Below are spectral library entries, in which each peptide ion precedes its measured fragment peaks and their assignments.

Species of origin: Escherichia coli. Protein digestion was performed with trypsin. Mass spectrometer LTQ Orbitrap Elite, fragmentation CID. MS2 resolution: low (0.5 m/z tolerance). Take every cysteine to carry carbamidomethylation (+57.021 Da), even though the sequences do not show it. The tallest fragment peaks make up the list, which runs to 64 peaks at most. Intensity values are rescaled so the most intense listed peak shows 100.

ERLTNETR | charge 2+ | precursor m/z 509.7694
157.1 2
158.2 8 y1-NH3
175.1 14 y1
208.0 1
209.1 2
214.1 2
215.1 2
216.1 2
227.2 2
231.2 2
232.0 6
233.8 3
241.1 2
251.1 3
252.1 2
258.2 2
259.0 9 y2-NH3
268.1 3 b2-H2O
269.0 5 b2-NH3
270.0 1
276.0 100 y2
277.0 11
286.2 5 b2
336.2 3
360.2 4
364.3 2
371.3 2
380.2 1
405.1 2
405.9 2
423.3 2
430.2 2
439.2 2
445.5 13 y7^2
465.4 2
466.2 2
467.4 2
468.2 2
475.3 2
483.3 4 b4-NH3
491.1 3
492.3 9
493.4 3
500.9 30 precursor-H2O^2
502.2 2
519.2 3 y4
520.1 2 y4+i
555.4 4
597.2 1
614.3 4 b5
615.2 2 b5+i
620.5 5
621.4 2
642.4 1
707.3 2
715.3 8 y6-H2O or a6
716.5 3
725.2 6 b6-H2O
726.3 3
733.3 10 y6
734.5 4 y6+i
743.3 33 b6
744.3 15 b6+i
827.2 2
Posterior probability: 99%

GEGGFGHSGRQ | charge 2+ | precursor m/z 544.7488
158.0 5
175.0 15
201.2 8
226.1 5 b3-H2O
229.0 17
244.1 14 b3
245.1 6
272.0 8
283.1 4 b4-H2O
284.0 5
285.1 6 y2-H2O
288.9 5
299.1 5
300.1 19
301.0 8
303.1 6 y2
315.3 4
316.1 5
325.1 5
327.2 4
328.2 5
342.1 5 y3-H2O
343.1 11 y3-NH3
344.3 5
360.1 20 y3
370.1 6
371.1 8
385.3 4
399.3 7
402.1 5
413.2 5
414.2 4
415.2 5
416.2 9
417.0 4
420.1 7 a5
429.2 11 y4-H2O
430.2 100 y4-NH3 or b5-H2O
431.1 8
443.2 5
447.2 38 y4
448.1 10
451.8 37 y9^2
456.2 4
466.1 4
471.7 9 b10^2
480.9 6
484.2 5
505.5 4
509.2 12
510.2 10
516.4 5
526.2 32
527.2 83
528.2 37
535.9 33 precursor-H2O^2
584.2 20 y5
624.2 7
641.3 32 y6
642.2 22 b7
643.3 6 b7+i
729.2 7 b8
788.3 5 y7
902.4 5 y9
Posterior probability: 99%

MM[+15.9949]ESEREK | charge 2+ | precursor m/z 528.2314
167.1 7
175.0 12
184.9 5
186.9 8
193.2 5
197.9 56
198.9 12
202.0 5
214.9 21
218.0 9
230.1 4
258.9 5
259.9 4
262.1 9
269.0 18
277.0 5
279.1 28 b2
299.1 7
311.0 9
324.1 4
342.1 23
344.0 13
352.1 7
353.1 5
359.1 9
364.1 12
382.3 14
391.2 4
399.1 7
400.3 6
408.0 16 b3
409.2 4 b3+i
430.5 7
432.2 37 y3
433.1 6 y3+i
463.0 9
464.2 66
465.3 5
466.5 4
483.2 11
484.2 4
491.3 4
493.3 7
496.3 100
500.3 7
509.2 24
510.2 34
511.1 15
519.0 7
520.0 12
561.4 9 y4
624.3 5 b5
631.3 5 y5-NH3
648.3 42 y5
649.4 16 y5+i
759.3 12 y6-H2O
760.3 7
777.3 54 y6
778.3 24 y6+i
845.2 5
860.5 7
909.2 9 b7
924.3 5
927.2 8
Posterior probability: 90%
Alternative assignments: M[+15.9949]MESEREK	10%

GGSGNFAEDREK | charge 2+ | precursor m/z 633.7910
226.9 24
227.9 18
240.9 33
244.9 19
257.9 32
258.9 41 b4
260.0 29
261.0 16
262.0 21
276.0 28 y2
277.0 26
277.9 18
304.0 29
310.0 29
333.2 20
337.9 22
355.9 42
373.0 33 b5
374.1 24
387.1 24
388.0 31
389.1 37
391.1 31
392.2 47
407.1 17
419.1 16
432.1 97 y3
441.1 16
475.0 17
485.1 34
486.1 26
487.1 32
502.2 21 b6-H2O
503.0 57
504.1 47
505.1 100 y8^2
520.1 26 b6
547.2 93 y4
548.1 24 y4+i
556.0 23
561.2 35
569.1 35
570.2 24
573.2 17 b7-H2O
574.2 21 b7-NH3
601.3 54
615.2 52
616.2 39
617.1 17
624.4 19
625.1 38
676.1 57 y5
677.2 17 y5+i
729.2 31
747.3 98 y6
748.3 29 y6+i
761.2 37
835.3 30 b9
876.2 90
877.2 42
894.3 47 y7
895.3 30 y7+i
1004.4 28
1120.3 18 b11
Posterior probability: 99%